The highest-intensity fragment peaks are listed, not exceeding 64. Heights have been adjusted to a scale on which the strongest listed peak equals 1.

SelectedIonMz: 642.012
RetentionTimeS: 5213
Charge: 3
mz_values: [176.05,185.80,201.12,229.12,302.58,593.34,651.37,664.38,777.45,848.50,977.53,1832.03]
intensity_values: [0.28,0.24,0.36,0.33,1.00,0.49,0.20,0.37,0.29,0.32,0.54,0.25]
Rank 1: VEATAFQTVEALATFVAR
Confidence: 90%
Mods: none; Elemental formula: C87H138N22O27; Calculated mass: 1923.0102 Da; Explained intensity: 58%; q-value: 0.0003; Protein: dihydroneopterin aldolase (ASPBRDRAFT_125285, A0A1L9UK33); Position in protein: 290-307
Fragment ions: a2 at 201.12, b2 at 229.12, y5 at 593.34, y6 at 664.38, y7 at 777.45, y8 at 848.50, y9 at 977.53

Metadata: The biological material was derived from Aspergillus brasiliensis CBS 101740. Conditions of this sample: strain: CBS 101740; material: conidia; treatment: untreated control; dose: 0 J/cm2. Proteins were subjected to digestion with trypsin. Analysis was carried out on Q Exactive HF.